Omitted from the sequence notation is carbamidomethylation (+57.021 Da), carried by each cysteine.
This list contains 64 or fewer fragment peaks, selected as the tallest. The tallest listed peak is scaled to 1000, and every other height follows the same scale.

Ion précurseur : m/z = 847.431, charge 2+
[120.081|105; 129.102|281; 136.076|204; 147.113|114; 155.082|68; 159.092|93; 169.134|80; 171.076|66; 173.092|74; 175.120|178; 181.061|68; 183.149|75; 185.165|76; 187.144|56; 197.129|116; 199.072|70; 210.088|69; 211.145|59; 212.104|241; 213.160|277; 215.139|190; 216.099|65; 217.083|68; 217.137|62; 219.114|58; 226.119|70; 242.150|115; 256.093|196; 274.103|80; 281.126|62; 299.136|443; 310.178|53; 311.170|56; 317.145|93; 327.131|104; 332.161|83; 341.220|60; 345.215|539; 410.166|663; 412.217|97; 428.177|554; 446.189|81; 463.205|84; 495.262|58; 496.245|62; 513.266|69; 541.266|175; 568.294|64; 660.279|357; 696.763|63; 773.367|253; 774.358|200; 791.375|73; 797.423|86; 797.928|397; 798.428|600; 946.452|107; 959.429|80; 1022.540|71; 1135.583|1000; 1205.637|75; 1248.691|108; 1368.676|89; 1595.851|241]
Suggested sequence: ESGATIPSFMNTIPTK
Assignment confidence: 0.90
PTMs: none | Calculated monoisotopic mass: 1692.8393 Da | From protein: V-type proton ATPase 116 kDa subunit a 2 (Atp6v0a2, P15920) | Protein positions: 348-363 | Species: Mus musculus | Residues the ladder does not order: E1-S2, A4-T5, P7-I13, P14-T15
Fragment ions: 120.08 = imm. F, 129.10 = y1-H2O, 147.11 = y1, 199.07 = b2-H2O, 216.10 = int SGA, 217.08 = b2, 256.09 = b3-H2O, 274.10 = b3, 317.15 = int SGAT, 327.13 = b4-H2O, 332.16 = int PSF, 345.22 = y3, 428.18 = b5-H2O, 446.19 = b5, 463.21 = int PSFM, 541.27 = b6-H2O, 568.29 = y10 2+, 1135.58 = y10

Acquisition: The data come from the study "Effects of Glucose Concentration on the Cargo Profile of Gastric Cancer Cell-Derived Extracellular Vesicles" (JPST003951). The sample derives from Mus musculus. Sample details: strain: GAN-KP gastric cancer cells; material: extracellular vesicles from conditioned medium. The digesting enzyme was trypsin. Instrument of acquisition: Q Exactive.